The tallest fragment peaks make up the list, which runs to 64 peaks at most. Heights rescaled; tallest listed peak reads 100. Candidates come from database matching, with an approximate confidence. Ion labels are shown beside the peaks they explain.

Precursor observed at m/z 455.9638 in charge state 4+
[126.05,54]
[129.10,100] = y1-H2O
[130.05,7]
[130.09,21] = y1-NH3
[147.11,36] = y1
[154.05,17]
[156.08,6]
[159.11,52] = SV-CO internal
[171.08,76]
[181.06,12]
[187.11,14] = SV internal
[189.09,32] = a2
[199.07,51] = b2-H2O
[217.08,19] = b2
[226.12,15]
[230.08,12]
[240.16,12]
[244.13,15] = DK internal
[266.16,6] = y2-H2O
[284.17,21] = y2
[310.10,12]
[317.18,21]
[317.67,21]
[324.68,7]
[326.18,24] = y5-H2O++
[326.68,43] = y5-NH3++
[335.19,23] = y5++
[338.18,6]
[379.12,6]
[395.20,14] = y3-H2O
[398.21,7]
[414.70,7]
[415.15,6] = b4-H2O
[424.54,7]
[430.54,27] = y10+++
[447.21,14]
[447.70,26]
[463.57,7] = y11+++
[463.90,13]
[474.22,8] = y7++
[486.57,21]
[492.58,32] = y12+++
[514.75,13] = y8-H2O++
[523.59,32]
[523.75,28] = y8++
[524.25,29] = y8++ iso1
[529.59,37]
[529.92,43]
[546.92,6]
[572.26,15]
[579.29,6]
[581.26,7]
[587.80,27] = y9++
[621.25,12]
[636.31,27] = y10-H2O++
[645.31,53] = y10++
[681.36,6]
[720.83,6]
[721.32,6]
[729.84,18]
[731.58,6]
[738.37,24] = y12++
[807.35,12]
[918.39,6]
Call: ESESVDKVM[Dioxidation]DQKEHK
Confidence: probable
Runners-up: n/a
Chemical formula: C73H121N21O31S; Mass error: +0.2 ppm; Explained intensity: 56%; Bond coverage: 10 of 14; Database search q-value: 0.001; Taxon: Homo sapiens; Order not fixed by the main ion series: E1-S2, M9-D10, Q11-E13

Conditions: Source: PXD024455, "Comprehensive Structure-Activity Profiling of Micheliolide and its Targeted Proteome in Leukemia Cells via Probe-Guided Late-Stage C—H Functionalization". Taxonomy: Homo sapiens. Experimental condition: strain: M9-ENL1; material: cell lysate; extract: neutravidin pull-down with biotinylated micheliolide probe. Peptides were generated by digestion with trypsin. Mass spectrometer: Q Exactive Plus. Fragmentation method: HCD.